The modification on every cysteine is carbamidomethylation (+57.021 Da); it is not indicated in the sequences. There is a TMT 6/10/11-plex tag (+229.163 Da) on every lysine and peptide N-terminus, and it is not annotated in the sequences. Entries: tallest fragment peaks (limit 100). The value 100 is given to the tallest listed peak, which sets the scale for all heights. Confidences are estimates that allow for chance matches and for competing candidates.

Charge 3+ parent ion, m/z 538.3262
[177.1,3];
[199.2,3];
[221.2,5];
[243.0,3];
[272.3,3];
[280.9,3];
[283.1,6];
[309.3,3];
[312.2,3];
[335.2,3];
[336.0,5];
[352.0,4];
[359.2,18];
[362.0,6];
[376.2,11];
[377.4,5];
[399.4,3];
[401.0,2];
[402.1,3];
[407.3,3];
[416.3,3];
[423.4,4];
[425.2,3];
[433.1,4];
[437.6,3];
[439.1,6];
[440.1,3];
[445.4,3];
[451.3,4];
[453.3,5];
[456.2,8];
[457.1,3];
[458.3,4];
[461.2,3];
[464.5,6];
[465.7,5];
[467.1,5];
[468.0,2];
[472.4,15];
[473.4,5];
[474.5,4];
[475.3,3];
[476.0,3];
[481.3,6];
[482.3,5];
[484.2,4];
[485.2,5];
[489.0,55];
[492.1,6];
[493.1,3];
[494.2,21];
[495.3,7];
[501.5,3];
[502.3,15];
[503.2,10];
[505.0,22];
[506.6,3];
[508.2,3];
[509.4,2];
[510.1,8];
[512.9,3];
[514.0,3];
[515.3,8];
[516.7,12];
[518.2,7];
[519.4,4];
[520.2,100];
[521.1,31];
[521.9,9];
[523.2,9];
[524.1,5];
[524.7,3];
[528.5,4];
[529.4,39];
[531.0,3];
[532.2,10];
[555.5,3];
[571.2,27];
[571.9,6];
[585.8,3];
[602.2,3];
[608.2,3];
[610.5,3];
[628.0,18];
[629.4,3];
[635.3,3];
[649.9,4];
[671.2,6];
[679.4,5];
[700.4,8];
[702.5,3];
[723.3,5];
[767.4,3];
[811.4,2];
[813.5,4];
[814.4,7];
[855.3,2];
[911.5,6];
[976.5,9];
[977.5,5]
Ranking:
1) LLNDLLMVLSPR	tentative, 45%
2) ELRRELELLGR	doubtful, 5%
The fragments do not clearly separate these candidates.
Interpreted peaks, assuming the first:
571.2 y5
628.0 b9(2+)
359.2 y3
472.4 y4
456.2 b2 or b6(2+)
473.4 y4 isotope
702.5 y6

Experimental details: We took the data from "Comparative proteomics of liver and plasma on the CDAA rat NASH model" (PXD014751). Sample from Rattus norvegicus. Liver homogenised, or plasma depleted of six abundant proteins; SDS denaturation, TCEP/iodoacetamide, acetone precipitation, trypsin/LysC digest, TMT labelling, high-pH reversed-phase fractionation into 8 fractions; nanoLC C18 75 cm, Orbitrap Fusion Lumos SPS-MS3. Conditions of this sample: strain: Han Wistar (RjHan:WI); time: 12 weeks on diet; diet: CDAA and CSAA animals mixed in one TMT plex. Digestion protease: trypsin. For these measurements the instrument was Orbitrap Fusion Lumos and fragmentation was done by CID. Fragments were measured at unit resolution, so match them within 0.5 m/z.